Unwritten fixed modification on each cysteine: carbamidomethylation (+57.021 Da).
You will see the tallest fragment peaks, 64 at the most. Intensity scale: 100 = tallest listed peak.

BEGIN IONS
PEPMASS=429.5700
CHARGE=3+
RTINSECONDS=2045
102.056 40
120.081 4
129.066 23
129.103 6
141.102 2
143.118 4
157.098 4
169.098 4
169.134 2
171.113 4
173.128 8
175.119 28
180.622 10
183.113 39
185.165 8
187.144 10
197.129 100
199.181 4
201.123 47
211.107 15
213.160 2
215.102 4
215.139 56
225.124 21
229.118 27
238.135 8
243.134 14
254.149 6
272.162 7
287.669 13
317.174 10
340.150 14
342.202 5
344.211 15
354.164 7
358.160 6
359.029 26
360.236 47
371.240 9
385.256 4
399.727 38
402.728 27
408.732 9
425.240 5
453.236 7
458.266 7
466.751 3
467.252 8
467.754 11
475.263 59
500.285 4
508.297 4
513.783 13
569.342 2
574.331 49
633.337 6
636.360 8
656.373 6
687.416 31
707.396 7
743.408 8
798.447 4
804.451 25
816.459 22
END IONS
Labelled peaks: 175.119 = y1 +R, 360.236 = y3 +GK, 180.622 = y3++, 475.263 = y4 +D, 238.135 = y4++, 574.331 = y5 +V, 287.669 = y5++, 687.416 = y6 +L, 344.211 = y6++, 816.459 = y7 +E, 408.732 = y7++, 458.266 = y8++ +V, 243.134 = b2 +EI, 798.447 = y7-H2O, 399.727 = y7-H2O++, 513.783 = y9-H2O++, 225.124 = b2-H2O, 354.164 = b3-H2O, 453.236 = b4-H2O, 102.056 = a1, 215.139 = a2, 185.165 = LV-CO internal, 211.107 = EV-H2O internal, 213.160 = LV internal, 215.102 = VD internal, 229.118 = EV internal, 340.150 = EVE-H2O internal, 342.202 = IEV internal, 358.160 = EVE internal
Assignment: EIEVELVDGKR
Confidence in the match: 99%
Elemental formula: C55H95N15O20
Mass error: +0.3 ppm
Matched intensity: 56%
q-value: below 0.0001
Protein match: CHAD domain-containing protein (FRAAL0601, Q0RT28)
Position in protein: 169-179
Protein's organism: Frankia alni
Measured neutral mass: 1285.688 Da
Residues the ladder does not order: E1-I2, G9-K10
Likely also present: LSGVDLPR, 2+, precursor 428.75. Ions: 201.123 = b2, 385.256 = y3, 500.285 = y4, 656.373 = y6, 743.408 = y7

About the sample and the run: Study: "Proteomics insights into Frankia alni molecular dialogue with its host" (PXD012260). The specimen is from Frankia alni ACN14a. Proteins were digested with trypsin. Tandem mass spectra were obtained on Q Exactive.